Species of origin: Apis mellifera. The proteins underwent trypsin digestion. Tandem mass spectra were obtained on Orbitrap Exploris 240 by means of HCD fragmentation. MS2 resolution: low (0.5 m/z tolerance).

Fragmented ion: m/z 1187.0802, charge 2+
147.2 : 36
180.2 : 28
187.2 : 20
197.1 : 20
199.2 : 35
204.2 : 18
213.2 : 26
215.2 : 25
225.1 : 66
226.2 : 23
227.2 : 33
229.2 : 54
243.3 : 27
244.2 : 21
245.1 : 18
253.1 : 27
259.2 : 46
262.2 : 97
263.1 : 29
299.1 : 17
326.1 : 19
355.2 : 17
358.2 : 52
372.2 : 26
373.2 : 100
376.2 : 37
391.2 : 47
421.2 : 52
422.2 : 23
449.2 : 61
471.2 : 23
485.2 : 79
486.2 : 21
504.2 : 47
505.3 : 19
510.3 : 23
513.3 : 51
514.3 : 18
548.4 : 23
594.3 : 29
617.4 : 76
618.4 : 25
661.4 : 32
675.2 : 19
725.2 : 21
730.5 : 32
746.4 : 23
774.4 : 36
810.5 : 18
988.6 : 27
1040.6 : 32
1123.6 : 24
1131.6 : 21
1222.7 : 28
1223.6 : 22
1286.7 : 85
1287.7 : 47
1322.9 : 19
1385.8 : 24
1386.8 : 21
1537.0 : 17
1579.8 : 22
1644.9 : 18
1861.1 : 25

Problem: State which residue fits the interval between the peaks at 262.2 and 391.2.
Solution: It works out to 129.0, which fits glutamate (E) (residue mass 129.0).

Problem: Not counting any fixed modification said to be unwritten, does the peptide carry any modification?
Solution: Yep: oxidation on M2.

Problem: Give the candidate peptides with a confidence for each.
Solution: IM(ox)DHPDISDFVVEEILIEDK
ID confidence: confident, 98%

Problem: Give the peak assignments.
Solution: y1 at 147.2, b2-H2O at 243.3, y2 at 262.2, b3-H2O at 358.2, y3-H2O at 373.2, b3 at 376.2, y3 at 391.2, a4 at 485.2, y4 at 504.2, y4 13C at 505.3, b4 at 513.3, b4 13C at 514.3, b10++ or y10++ at 594.3, y5 at 617.4, y5 13C at 618.4, b6 or y12++ at 725.2, y6 at 730.5, a7 at 810.5, y8 at 988.6, b9 at 1040.6, b11 at 1286.7, b11 13C at 1287.7, b12 at 1385.8, b12 13C at 1386.8, y16 at 1861.1

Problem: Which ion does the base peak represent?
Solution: The peak at m/z 373.2 is y3-H2O: the last 3 residues (EDK), charge 1+ after loss of water.